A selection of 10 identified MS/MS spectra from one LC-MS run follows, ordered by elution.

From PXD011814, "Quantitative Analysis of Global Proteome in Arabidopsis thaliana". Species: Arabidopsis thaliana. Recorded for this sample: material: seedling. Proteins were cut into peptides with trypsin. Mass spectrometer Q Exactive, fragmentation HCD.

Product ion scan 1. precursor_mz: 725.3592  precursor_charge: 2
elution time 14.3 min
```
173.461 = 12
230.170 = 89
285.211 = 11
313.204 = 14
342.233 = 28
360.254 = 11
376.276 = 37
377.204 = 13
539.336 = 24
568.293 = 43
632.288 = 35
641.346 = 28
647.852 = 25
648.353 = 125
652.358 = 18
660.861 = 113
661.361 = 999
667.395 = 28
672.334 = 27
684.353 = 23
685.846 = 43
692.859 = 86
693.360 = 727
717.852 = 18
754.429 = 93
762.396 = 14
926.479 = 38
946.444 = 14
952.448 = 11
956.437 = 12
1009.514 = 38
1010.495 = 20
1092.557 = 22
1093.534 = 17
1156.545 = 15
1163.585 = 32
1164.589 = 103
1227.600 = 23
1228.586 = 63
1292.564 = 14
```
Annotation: 376.276 [y1 +K[TMT6plex]]; 539.336 [y2 +Y]; 667.395 [y4 +GA]; 754.429 [y5 +S]; 926.479 [y7 +GD]; 377.204 [b1 +[TMT6plex]-M[Oxidation]]; 1009.514 [y8-CH4SO]; 632.288 [b4-CH4SO]; 693.360 [precursor-CH4SO++]; 230.170 [intact tag]
Rank 1: [TMT6plex]-M[Oxidation]M[Oxidation]GDSGAYK[TMT6plex] (confidence 90%)

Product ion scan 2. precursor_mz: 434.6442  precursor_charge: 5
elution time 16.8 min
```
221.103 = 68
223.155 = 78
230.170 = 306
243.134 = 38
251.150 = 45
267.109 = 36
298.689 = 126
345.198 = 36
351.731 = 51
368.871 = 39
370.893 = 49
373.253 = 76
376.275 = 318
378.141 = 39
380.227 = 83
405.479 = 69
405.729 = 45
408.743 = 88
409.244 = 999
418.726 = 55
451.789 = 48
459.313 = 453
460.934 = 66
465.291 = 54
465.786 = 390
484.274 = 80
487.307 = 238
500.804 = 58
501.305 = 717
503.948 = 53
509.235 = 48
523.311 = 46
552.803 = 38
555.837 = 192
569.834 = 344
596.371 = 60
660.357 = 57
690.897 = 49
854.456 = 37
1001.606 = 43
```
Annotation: 376.275 [y1 +K[TMT6plex]]; 523.311 [y2 +M[Oxidation]]; 345.198 [b1 +[TMT6plex]-D]; 351.731 [b2++ +K[TMT6plex]]; 409.244 [b3++ +D]; 465.786 [b4++ +L]; 1001.606 [b5 +A]; 501.305 [b5++]; 569.834 [b6++ +H]; 380.227 [b6+++]; 690.897 [b8++ +IE]; 460.934 [b8+++]; 503.948 [b9+++ +E]; 459.313 [y2-CH4SO]; 596.371 [y3-CH4SO]; 854.456 [y5-CH4SO]; 223.155 [int(HI-CO)]; 243.134 [int(IE)]; 251.150 [int(HI)]; 267.109 [int(EH)]; 509.235 [int(HIEE)]; 230.170 [intact tag]
Rank 1: [TMT6plex]-DK[TMT6plex]DLAHIEEHM[Oxidation]K[TMT6plex] (confidence 99%)

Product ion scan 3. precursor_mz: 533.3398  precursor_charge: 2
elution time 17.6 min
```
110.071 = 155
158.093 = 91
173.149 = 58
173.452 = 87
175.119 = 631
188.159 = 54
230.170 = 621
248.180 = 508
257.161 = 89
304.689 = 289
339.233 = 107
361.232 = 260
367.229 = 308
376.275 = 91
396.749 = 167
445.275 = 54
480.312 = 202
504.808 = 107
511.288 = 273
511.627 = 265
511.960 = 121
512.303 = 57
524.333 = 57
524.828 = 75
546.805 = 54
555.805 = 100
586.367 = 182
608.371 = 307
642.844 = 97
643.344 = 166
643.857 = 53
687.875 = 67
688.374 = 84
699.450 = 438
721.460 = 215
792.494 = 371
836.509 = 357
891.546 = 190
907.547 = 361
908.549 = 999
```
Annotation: 175.119 [y1 +R]; 586.367 [y5]; 699.450 [y6 +I]; 367.229 [b1 +[TMT6plex]-H]; 480.312 [b2 +I]; 608.371 [b3 +Q]; 721.460 [b4 +L]; 361.232 [b4++]; 792.494 [b5 +A]; 396.749 [b5++]; 158.093 [y1-NH3]; 257.161 [y2-NH3]; 339.233 [a1]; 524.333 [precursor-H2O++]; 524.828 [precursor-NH3++]; 110.071 [imm. H]; 230.170 [intact tag]
Rank 1: [TMT6plex]-HIQLAVR (confidence 90%); alternatively [TMT6plex]-HLQLAVR (confidence 10%)

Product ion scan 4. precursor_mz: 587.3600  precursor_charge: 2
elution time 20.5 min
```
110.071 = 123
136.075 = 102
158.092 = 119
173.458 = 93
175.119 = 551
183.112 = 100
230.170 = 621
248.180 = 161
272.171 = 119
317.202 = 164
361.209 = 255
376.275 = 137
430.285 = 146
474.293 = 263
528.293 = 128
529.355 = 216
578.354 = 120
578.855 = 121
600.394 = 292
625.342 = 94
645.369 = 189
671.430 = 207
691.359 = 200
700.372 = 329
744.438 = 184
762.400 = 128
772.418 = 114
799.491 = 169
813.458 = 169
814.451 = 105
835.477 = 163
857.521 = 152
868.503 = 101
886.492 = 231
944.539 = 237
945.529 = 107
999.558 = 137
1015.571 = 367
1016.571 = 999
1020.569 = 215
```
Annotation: 175.119 [y1 +R]; 645.369 [y6]; 744.438 [y7 +V]; 857.521 [y8 +L]; 317.202 [b1 +[TMT6plex]-S]; 430.285 [b2 +L]; 529.355 [b3 +V]; 600.394 [b4 +A]; 671.430 [b5 +A]; 799.491 [b6 +Q]; 158.092 [y1-NH3]; 868.503 [b7-H2O]; 578.354 [precursor-H2O++]; 578.855 [precursor-NH3++]; 230.170 [intact tag]
Rank 1: [TMT6plex]-SLVAAQSLR (confidence 99%)

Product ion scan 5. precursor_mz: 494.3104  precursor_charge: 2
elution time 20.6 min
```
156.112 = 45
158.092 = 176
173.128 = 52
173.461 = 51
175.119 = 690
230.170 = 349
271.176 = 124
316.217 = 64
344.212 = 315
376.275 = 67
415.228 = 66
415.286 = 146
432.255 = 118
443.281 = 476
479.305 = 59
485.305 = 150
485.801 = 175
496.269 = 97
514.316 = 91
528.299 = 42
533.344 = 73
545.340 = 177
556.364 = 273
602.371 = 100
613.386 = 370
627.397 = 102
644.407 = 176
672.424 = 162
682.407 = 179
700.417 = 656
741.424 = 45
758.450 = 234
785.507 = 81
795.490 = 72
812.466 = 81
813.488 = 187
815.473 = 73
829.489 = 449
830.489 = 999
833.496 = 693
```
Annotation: 175.119 [y1 +R]; 432.255 [y4 +GSL]; 545.340 [y5 +I]; 644.407 [y6 +V]; 344.212 [b1 +[TMT6plex]-N]; 443.281 [b2 +V]; 556.364 [b3 +I]; 613.386 [b4 +G]; 700.417 [b5 +S]; 158.092 [y1-NH3]; 271.176 [y2-NH3]; 415.228 [y4-NH3]; 682.407 [b5-H2O]; 795.490 [b6-H2O]; 316.217 [a1]; 415.286 [a2]; 672.424 [a5]; 485.305 [precursor-H2O++]; 485.801 [precursor-NH3++]; 230.170 [intact tag]
Rank 1: [TMT6plex]-NVIGSLR (confidence 95%)

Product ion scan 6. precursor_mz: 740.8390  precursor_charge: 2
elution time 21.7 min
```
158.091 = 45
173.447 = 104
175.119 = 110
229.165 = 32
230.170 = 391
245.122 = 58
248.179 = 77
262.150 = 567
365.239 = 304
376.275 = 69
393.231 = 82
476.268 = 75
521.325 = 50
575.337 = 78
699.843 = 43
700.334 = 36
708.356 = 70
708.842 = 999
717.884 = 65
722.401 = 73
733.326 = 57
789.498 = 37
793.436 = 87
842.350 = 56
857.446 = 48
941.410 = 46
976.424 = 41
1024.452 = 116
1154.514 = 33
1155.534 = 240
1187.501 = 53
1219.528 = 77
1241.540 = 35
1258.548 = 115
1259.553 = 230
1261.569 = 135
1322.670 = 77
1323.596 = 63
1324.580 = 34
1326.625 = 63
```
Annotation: 175.119 [y1 +R]; 262.150 [y2 +S]; 842.350 [y7]; 941.410 [y8 +V]; 393.231 [b1 +[TMT6plex]-Y]; 857.446 [b5]; 1219.528 [b8 +C[Carbamidomethyl]SD]; 158.091 [y1-NH3]; 245.122 [y2-NH3]; 1024.452 [y9-CH4SO]; 476.268 [b2-CH4SO]; 575.337 [b3-CH4SO]; 722.401 [b4-CH4SO]; 1155.534 [b8-CH4SO]; 365.239 [a1]; 708.842 [precursor-CH4SO++]; 230.170 [intact tag]
Rank 1: [TMT6plex]-YM[Oxidation]VFAC[Carbamidomethyl]SDSR (confidence 99%)

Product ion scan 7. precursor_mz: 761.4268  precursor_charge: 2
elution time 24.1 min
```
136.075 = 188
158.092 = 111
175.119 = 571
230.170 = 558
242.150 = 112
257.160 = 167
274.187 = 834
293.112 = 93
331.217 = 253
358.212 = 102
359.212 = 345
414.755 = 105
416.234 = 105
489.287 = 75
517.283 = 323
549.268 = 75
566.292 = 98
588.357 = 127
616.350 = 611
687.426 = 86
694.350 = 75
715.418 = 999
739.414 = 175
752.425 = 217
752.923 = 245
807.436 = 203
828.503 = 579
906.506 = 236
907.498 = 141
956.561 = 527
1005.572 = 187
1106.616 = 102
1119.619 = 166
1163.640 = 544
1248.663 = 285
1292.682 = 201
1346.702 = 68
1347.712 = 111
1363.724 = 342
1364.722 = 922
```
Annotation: 175.119 [y1 +R]; 274.187 [y2 +V]; 566.292 [y4 +YE]; 694.350 [y5 +Q]; 807.436 [y6 +L]; 906.506 [y7 +V]; 1005.572 [y8 +V]; 1106.616 [y9 +T]; 1163.640 [y10 +G]; 359.212 [b1 +[TMT6plex]-E]; 416.234 [b2 +G]; 517.283 [b3 +T]; 616.350 [b4 +V]; 715.418 [b5 +V]; 828.503 [b6 +L]; 956.561 [b7 +Q]; 1119.619 [b8 +Y]; 1248.663 [b9 +E]; 158.092 [y1-NH3]; 257.160 [y2-NH3]; 549.268 [y4-NH3]; 331.217 [a1]; 489.287 [a3]; 588.357 [a4]; 687.426 [a5]; 752.425 [precursor-H2O++]; 242.150 [int(LQ)]; 293.112 [int(YE)]; 136.075 [imm. Y]; 230.170 [intact tag]; 752.923 [precursor-H2O++ isotope]
Rank 1: [TMT6plex]-EGTVVLQYEVR (confidence 99%)

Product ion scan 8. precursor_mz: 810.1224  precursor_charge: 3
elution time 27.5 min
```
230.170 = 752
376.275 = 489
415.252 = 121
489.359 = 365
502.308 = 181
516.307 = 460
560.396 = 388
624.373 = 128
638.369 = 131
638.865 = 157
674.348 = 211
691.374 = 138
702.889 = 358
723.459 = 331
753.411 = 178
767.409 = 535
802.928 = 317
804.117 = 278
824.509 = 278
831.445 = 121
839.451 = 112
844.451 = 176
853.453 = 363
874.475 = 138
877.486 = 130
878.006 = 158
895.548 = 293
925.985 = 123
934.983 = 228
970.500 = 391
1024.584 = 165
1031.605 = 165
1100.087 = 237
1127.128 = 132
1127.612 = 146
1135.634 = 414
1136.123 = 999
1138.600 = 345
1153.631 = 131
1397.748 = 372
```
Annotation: 376.275 [y1 +K[TMT6plex]]; 489.359 [y2 +L]; 560.396 [y3 +A]; 723.459 [y4 +Y]; 824.509 [y5 +T]; 895.548 [y6 +A]; 1024.584 [y7 +E]; 1153.631 [y8 +E]; 1397.748 [y10 +PF]; 878.006 [y11++ +K[TMT6plex]]; 415.252 [b2 +[TMT6plex]-GQ]; 674.348 [b4 +MQ]; 1031.605 [b5 +K[TMT6plex]]; 516.307 [b5++]; 638.369 [b7++ +PF]; 702.889 [b8++ +E]; 767.409 [b9++ +E]; 802.928 [b10++ +A]; 853.453 [b11++ +T]; 934.983 [b12++ +Y]; 970.500 [b13++ +A]; 844.451 [b11-H2O++]; 925.985 [b12-H2O++]; 804.117 [precursor-H2O+++]; 230.170 [intact tag]
Rank 1: [TMT6plex]-GQMQK[TMT6plex]PFEEATYALK[TMT6plex] (confidence 99%)

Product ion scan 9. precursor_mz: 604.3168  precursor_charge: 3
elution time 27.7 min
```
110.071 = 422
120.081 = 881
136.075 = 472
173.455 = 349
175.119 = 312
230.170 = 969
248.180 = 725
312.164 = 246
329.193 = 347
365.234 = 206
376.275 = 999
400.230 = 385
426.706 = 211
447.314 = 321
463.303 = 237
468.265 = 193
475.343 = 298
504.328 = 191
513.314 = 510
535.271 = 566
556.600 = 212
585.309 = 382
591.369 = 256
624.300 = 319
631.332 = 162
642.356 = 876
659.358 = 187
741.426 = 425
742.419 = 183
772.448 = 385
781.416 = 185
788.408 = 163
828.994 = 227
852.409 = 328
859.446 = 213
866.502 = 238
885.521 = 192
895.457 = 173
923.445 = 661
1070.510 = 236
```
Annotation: 175.119 [y1 +R]; 329.193 [y3 +PG]; 400.230 [y4 +A]; 513.314 [y5 +I]; 642.356 [y6 +E]; 741.426 [y7 +V]; 535.271 [b3 +[TMT6plex]-SM[Oxidation]A]; 852.409 [b6 +PYG]; 923.445 [b7 +A]; 1070.510 [b8 +F]; 312.164 [y3-NH3]; 788.408 [b6-CH4SO]; 859.446 [b7-CH4SO]; 895.457 [a7]; 120.081 [imm. F]; 136.075 [imm. Y]; 230.170 [intact tag]
Rank 1: [TMT6plex]-SM[Oxidation]APYGAFVEIAPGR (confidence 99%)

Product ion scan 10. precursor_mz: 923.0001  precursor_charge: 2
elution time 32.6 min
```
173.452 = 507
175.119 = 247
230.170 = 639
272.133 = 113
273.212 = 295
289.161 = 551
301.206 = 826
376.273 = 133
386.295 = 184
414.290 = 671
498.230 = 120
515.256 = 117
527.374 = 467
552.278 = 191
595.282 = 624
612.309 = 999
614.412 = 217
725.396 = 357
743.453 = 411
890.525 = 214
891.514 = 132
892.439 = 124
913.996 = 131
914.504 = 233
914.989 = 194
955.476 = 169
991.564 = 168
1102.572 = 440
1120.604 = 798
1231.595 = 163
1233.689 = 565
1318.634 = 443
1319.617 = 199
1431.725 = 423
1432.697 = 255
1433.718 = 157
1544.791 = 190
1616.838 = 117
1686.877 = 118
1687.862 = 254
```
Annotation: 175.119 [y1 +R]; 289.161 [y2 +N]; 515.256 [y4 +PE]; 612.309 [y5 +P]; 725.396 [y6 +I]; 955.476 [y8 +TE]; 1231.595 [y10 +EF]; 1318.634 [y11 +S]; 1431.725 [y12 +L]; 1544.791 [y13 +I]; 301.206 [b1 +[TMT6plex]-A]; 414.290 [b2 +I]; 527.374 [b3 +L]; 614.412 [b4 +S]; 743.453 [b5 +E]; 890.525 [b6 +F]; 991.564 [b7 +T]; 1120.604 [b8 +E]; 1233.689 [b9 +I]; 272.133 [y2-NH3]; 498.230 [y4-NH3]; 595.282 [y5-NH3]; 273.212 [a1]; 386.295 [a2]; 913.996 [precursor-H2O++]; 230.170 [intact tag]; 914.504 [precursor-H2O++ isotope]
Rank 1: [TMT6plex]-AILSEFTEIPPENR (confidence 99%)